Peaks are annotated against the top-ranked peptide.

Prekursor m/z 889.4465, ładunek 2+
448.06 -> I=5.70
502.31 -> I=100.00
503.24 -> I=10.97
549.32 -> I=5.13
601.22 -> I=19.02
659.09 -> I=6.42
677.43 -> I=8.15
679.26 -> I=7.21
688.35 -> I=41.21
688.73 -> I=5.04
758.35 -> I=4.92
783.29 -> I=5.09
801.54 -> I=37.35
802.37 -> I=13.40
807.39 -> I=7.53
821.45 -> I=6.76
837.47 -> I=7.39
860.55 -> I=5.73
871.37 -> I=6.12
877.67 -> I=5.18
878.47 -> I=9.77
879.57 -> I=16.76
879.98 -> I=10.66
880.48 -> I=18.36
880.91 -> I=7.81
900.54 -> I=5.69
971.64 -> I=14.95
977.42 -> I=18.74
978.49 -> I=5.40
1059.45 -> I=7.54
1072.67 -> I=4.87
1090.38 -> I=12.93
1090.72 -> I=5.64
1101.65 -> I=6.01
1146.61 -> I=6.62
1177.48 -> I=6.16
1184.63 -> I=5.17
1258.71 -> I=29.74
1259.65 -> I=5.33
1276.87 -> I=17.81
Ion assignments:
  502.31 y_4
  601.22 y_5 +V
  688.35 y_6 +S
  801.54 y_7 +L
  900.54 y_8 +V
  971.64 y_9 +A
  758.35 y_15(2+)
  679.26 b_6
  807.39 b_8 +GA
  878.47 b_9 +A
  977.42 b_10 +V
  1090.38 b_11 +L
  1177.48 b_12 +S
  1276.87 b_13 +V
  860.55 b_9-H2O
  1072.67 b_11-H2O
  1258.71 b_13-H2O
  880.48 parent-H2O(2+)
  503.24 y_4 isotope
  802.37 y_7 isotope
  978.49 b_10 isotope
  1259.65 b_13-H2O isotope
Ranked matches:
#1 YVADTEGAAVLSVPTER | 0.99
Formula: C77H124N20O28
Calculated mass: 1776.8894 Da
Error: -6.2 ppm
Share of listed intensity explained: 76%
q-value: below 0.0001
Neutral mass: 1776.878 Da
Order not shown by the fragments: Y1-V2, A3-E6, G7-A8, P14-R17

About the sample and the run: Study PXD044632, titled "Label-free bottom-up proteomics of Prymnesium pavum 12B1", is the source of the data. Biological source: Prymnesium parvum. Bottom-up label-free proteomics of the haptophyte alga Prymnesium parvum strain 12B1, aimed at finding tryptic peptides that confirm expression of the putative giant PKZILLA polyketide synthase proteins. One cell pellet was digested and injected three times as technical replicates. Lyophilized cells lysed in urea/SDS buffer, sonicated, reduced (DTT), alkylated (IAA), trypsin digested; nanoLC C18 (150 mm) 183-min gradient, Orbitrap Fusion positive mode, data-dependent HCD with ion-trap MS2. Recorded for this sample: strain: 12B1; material: lyophilized cell pellet; extract: tryptic peptides (urea/SDS lysate). enzyme=trypsin. The mass spectrometer used was Orbitrap Fusion, with CID as the fragmentation method. Fragment m/z values are accurate only to about 0.5.